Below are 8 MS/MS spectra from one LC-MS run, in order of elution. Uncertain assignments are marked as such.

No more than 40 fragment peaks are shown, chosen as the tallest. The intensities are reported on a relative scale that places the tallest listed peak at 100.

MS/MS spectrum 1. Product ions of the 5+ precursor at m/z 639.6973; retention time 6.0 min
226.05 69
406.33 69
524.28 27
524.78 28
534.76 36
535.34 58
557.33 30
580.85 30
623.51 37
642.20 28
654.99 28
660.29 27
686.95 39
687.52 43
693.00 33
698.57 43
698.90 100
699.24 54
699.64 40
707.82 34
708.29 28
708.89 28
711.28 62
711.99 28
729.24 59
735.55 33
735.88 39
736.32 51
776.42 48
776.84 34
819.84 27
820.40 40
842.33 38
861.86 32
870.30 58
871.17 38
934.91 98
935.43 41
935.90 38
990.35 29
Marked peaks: 406.33 = y6(2+) | 557.33 = a5 | 580.85 = y15(3+) | 642.20 = b6 or b18(3+) | 698.90 = y18(3+) | 708.29 = y12(2+) | 729.24 = b7 | 819.84 = y14(2+) | 842.33 = b8 | 934.91 = y16(2+) | 990.35 = y17-H2O(2+) or y17-NH3(2+)
Top hit: ARPMEGSLEEPQETSHSGSDKEHRDVER at M+1, fairly confident

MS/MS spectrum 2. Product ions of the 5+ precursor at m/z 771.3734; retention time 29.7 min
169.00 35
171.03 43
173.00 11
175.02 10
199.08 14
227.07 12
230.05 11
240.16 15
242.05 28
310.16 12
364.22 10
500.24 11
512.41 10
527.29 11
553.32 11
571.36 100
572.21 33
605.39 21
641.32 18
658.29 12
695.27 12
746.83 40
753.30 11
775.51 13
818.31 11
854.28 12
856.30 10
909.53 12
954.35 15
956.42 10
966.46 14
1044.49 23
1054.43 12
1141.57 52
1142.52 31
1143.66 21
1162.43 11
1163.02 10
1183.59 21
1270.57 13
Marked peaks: 171.03 = b2-H2O | 242.05 = b3-H2O | 571.36 = y10(2+) | 658.29 = b7 | 753.30 = b8-H2O | 818.31 = y7 | 1044.49 = y9 | 1141.57 = y10 | 1142.52 = y10+i | 1162.43 = y21(2+) | 1183.59 = b23-H2O(2+) | 1270.57 = y11
Top hit: STAPETAIEC[Carbamidomethyl]TQAPAPASEDEKVVVEPPEGEEKVEK at M+1, tentative

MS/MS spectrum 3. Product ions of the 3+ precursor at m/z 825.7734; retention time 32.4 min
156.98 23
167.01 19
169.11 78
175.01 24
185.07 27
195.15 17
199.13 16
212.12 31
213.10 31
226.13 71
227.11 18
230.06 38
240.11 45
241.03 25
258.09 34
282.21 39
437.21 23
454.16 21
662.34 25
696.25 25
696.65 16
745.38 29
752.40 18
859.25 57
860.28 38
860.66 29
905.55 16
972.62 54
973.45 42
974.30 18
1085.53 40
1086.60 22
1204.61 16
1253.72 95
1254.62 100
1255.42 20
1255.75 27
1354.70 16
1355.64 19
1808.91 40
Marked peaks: 156.98 = y1-H2O | 175.01 = y1 | 230.06 = a2 | 240.11 = b2-H2O | 258.09 = b2 | 696.25 = y6 | 752.40 = b14(2+) | 859.25 = y7 | 860.28 = y7+i | 972.62 = y8 | 973.45 = y8+i | 1085.53 = y9 | 1086.60 = y9+i | 1204.61 = b11-NH3 | 1253.72 = y11 | 1354.70 = y12
Top hit: QEPSPKPNNKTPAILYTYSGLR at M+1, fairly confident

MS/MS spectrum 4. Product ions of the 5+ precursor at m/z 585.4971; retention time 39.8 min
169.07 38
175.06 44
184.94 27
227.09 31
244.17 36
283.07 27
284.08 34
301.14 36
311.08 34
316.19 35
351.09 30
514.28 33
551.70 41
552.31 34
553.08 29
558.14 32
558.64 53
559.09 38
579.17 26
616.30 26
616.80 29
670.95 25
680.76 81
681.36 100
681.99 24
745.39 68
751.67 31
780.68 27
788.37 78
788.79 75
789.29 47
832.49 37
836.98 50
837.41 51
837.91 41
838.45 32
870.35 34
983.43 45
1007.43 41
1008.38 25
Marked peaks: 175.06 = y1 | 244.17 = b2 | 579.17 = y5 | 616.30 = y11(2+) | 680.76 = y12(2+) | 745.39 = y13(2+) | 788.37 = y14(2+) | 832.49 = y8 | 836.98 = y15(2+)
Top hit: KDPAFLHYYDPSKEENRPVGGFSLR at M+1, confident

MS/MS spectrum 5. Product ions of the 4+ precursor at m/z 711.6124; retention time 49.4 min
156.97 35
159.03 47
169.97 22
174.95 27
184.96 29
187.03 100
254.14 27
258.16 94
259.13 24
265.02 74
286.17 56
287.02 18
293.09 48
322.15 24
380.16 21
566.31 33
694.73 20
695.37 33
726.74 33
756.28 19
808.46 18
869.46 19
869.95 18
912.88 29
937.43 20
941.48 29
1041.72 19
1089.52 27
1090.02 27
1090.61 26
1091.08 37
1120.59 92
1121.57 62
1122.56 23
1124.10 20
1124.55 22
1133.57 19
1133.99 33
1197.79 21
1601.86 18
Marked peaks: 159.03 = imm. W | 174.95 = y1 | 258.16 = a2 | 286.17 = b2 | 566.31 = y4 | 694.73 = y18(3+) | 695.37 = y5 | 726.74 = y19(3+) | 808.46 = y6 | 869.46 = y14(2+) | 912.88 = y15(2+) | 941.48 = y16(2+) | 1090.02 = y19(2+) | 1120.59 = y9 | 1121.57 = y9+i | 1124.10 = y20-H2O(2+) | 1133.57 = y20(2+) | 1197.79 = y21(2+)
Top hit: VWYESPSLGSHSTYKPSKLEFLMR at M+1, confident

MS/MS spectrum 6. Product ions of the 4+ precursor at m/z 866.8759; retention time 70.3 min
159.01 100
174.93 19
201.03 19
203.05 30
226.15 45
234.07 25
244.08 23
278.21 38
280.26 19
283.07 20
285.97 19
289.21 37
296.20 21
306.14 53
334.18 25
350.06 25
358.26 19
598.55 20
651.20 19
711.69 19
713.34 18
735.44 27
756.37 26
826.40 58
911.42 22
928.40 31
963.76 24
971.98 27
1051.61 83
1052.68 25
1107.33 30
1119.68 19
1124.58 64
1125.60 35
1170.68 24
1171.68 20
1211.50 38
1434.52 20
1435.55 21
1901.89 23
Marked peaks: 159.01 = imm. W | 278.21 = y2 | 306.14 = a2 | 334.18 = b2 | 911.42 = y7-NH3 | 928.40 = y7 | 1124.58 = y9 | 1125.60 = y9+i | 1211.50 = y10 | 1434.52 = b12 | 1435.55 = b12+i
Top hit: WFSDLSDSSFDFKGEDSWDSPVTDYRDMK at M+2, fairly confident

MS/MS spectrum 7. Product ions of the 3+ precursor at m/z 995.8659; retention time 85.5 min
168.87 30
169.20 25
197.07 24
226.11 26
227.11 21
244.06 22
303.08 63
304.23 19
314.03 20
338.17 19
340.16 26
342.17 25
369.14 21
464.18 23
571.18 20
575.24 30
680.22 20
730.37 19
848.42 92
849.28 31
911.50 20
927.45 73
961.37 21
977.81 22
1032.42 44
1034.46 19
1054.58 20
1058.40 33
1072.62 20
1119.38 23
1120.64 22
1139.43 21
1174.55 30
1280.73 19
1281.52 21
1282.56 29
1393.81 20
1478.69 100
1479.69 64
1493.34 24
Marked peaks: 848.42 = y7 | 849.28 = y7+i | 961.37 = y8 | 1032.42 = y9 | 1054.58 = b10 | 1119.38 = y10 | 1280.73 = b12 | 1282.56 = y11 | 1393.81 = b13 | 1478.69 = y13 | 1479.69 = y13+i
Top hit: MKSLGPDVPELIILPVYSALPSEMQTR at M+1, fairly confident

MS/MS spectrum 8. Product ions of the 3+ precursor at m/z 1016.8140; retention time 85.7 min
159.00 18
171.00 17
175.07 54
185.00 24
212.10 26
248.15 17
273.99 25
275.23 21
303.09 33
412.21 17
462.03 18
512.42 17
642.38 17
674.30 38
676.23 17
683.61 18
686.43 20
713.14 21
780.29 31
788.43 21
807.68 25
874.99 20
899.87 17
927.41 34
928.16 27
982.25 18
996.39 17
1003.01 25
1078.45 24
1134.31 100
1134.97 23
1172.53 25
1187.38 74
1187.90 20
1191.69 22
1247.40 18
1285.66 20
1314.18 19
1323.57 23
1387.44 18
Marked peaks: 159.00 = imm. W | 175.07 = y1 | 273.99 = y2 | 674.30 = b5 | 780.29 = y6 | 788.43 = b13(2+) | 982.25 = y8 | 1134.31 = b19(2+) | 1187.38 = y20(2+) | 1387.44 = b23(2+)
Top hit: SREWDMEALRSTLQTMESDIYTEVR at M+2, fairly confident

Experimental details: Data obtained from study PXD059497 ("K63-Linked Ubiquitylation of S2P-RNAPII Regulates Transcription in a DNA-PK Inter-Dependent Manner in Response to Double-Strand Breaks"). Organism: Homo sapiens. Conditions of this sample: strain: U2OS; material: cell lysate immunoprecipitate; treatment: untreated control; antibody: control IgG; extract: immunoprecipitation, on-bead digestion. Enzyme: trypsin. The mass spectrometer used was Orbitrap Fusion Lumos, with HCD as the fragmentation method. Fragment masses are of low resolution, good to about 0.5 m/z.